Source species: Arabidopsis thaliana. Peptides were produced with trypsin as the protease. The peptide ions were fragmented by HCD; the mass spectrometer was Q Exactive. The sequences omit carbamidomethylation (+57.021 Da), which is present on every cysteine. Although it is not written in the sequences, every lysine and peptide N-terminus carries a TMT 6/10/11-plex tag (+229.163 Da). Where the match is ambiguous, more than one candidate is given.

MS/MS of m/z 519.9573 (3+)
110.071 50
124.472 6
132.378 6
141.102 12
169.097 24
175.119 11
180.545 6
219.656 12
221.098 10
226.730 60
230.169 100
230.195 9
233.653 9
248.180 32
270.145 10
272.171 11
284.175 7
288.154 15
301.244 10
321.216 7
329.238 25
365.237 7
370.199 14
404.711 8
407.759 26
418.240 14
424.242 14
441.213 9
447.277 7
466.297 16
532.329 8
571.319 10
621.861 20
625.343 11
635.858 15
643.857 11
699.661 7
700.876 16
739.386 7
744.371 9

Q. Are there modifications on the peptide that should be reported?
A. None to report.

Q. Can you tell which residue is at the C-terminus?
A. Residue: threonine (T).

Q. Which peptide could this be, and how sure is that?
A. VHTGDSSKPAT 0.99

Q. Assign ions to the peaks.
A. y3 288.154, b1 329.238, b2 466.297, b2 2+ 233.653, b3 2+ 284.175, b5 739.386, b5 2+ 370.199, b8 2+ 635.858, y3-H2O 270.145, b6-H2O 2+ 404.711, a1 301.244, internal SSK 532.329, immonium H 110.071, whole tag 230.169